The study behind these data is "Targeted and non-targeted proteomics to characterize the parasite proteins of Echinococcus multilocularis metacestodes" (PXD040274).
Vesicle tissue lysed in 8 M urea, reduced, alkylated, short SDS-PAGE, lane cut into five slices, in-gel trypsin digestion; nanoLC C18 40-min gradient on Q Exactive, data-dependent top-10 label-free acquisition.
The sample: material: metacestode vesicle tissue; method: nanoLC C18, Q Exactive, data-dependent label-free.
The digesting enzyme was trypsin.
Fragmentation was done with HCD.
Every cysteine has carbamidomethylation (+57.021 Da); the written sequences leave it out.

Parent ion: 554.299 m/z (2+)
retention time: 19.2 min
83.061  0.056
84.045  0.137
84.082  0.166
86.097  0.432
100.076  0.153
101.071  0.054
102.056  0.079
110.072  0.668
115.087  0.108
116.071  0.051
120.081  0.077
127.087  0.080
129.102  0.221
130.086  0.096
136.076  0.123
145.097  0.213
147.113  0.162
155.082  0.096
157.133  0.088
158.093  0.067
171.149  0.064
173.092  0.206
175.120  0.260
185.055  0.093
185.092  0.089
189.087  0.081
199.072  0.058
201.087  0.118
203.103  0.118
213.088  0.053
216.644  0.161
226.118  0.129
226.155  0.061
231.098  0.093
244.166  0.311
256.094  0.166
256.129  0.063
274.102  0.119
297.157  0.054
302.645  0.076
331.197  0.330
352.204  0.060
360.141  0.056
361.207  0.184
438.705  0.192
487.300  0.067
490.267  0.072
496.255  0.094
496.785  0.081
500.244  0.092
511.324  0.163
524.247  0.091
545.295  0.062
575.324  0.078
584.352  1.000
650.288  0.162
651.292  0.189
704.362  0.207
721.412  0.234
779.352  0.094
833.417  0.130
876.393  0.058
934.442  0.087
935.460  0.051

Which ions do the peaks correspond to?
ion	m/z
Imm-Q-NH3	84.045
Imm-L/I	86.097
Imm-Q	101.071
Imm-H	110.072
y1-NH3	158.093
y1	175.120
a2	189.087
b2-H2O	199.072
b3-H2O	256.094
b3	274.102
int PAQ	297.157
y6^2	361.207
y4	487.300
a5	496.255
y9^2	496.785
b5	524.247
precursor-H2O^2	545.295
y5	584.352
y6	721.412

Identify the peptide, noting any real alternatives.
{"DTGLHPAQLR": "99%"}

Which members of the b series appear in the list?
b3 and b5.

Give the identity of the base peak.
m/z 584.352 is y5: the last 5 residues (PAQLR), charge 1+.